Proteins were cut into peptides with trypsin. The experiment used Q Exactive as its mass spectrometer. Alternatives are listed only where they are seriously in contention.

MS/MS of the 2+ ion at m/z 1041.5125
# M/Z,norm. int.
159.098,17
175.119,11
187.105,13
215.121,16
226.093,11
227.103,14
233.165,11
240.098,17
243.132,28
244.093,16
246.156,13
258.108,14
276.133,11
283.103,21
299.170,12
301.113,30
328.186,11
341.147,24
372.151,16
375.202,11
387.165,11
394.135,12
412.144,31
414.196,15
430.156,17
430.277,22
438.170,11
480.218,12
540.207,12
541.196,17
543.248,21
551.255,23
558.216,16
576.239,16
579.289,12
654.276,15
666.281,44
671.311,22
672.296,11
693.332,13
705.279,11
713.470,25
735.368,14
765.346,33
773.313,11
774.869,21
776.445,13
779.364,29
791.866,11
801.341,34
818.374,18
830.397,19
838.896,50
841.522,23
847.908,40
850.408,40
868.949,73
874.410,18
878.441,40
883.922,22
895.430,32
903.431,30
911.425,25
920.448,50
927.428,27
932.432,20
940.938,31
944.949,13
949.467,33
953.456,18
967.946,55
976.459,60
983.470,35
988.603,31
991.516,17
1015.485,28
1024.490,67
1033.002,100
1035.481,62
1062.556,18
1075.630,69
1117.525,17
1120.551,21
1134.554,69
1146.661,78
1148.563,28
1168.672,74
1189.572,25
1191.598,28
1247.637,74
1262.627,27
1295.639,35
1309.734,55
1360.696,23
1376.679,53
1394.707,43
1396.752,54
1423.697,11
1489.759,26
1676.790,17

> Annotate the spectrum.
y1 at 175.119; y2 at 246.156; y4 at 430.277; y7 at 713.470; y8 at 841.522; y16++ at 868.949; y9 at 988.603; prec-NH3++ at 1033.002; y10 at 1075.630; y11 at 1146.661; y12 at 1309.734; y13 at 1396.752

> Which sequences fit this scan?
TEDPENSYASFQGLLALAR, probability 0.99

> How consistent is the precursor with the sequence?
With a calculated m/z of 1041.5106, the error comes to +1.9 ppm.